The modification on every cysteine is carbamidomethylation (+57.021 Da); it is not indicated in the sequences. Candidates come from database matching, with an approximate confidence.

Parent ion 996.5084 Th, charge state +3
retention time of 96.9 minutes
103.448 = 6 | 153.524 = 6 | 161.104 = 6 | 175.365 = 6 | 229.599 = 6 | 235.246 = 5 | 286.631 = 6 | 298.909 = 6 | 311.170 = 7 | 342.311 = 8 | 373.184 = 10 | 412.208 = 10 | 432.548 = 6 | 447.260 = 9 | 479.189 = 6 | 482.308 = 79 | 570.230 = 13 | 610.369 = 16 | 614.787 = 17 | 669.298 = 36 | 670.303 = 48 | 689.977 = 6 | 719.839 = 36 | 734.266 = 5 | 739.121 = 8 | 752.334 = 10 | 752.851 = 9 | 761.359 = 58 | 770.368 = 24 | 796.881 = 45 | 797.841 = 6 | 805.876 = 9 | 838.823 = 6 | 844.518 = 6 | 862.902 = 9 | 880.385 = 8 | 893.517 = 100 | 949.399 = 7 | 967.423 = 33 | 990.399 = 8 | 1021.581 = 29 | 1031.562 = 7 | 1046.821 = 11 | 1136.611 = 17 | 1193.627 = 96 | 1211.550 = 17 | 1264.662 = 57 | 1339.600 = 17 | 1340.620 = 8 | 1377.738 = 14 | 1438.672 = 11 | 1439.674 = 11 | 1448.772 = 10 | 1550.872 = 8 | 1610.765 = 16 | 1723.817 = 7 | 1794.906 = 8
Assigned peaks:
- 482.308: y4
- 610.369: y5 +Q
- 893.517: y8 +PSV
- 447.260: y8++
- 1021.581: y9 +Q
- 1136.611: y10 +D
- 1193.627: y11 +G
- 1264.662: y12 +A
- 1377.738: y13 +L
- 1448.772: y14 +A
- 570.230: b5
- 669.298: b6 +V
- 880.385: b8 +PN
- 967.423: b9 +S
- 1211.550: b11 +PF
- 1339.600: b12 +Q
- 670.303: b12++
- 1438.672: b13 +V
- 719.839: b13++
- 770.368: b14++ +T
- 1610.765: b15 +A
- 805.876: b15++
- 1723.817: b16 +L
- 1794.906: b17 +A
- 949.399: b9-H2O
- 761.359: b14-H2O++
- 796.881: b15-H2O++
- 311.170: internal VPN
- 373.184: internal PFQ
- 1439.674: b13 iso1
Assignment: (ac)-FGGEHVPNSPFQVTALAGDQPSVQPPLR (99%)
Mods: acetylation on the N-terminus
Error: +3.2 ppm
Explained intensity: 81%
Bonds covered: 16 of 27
From protein: Filamin-A (FLNA, P21333)
Residues: 1726-1753
Neutral mass: 2986.503 Da
Residues the ladder does not order: F1-H5, P7-N8, P10-F11, P21-V23, P25-R28

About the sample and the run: Species: Homo sapiens. Proteins were subjected to digestion with trypsin. Precursor fragmentation: HCD.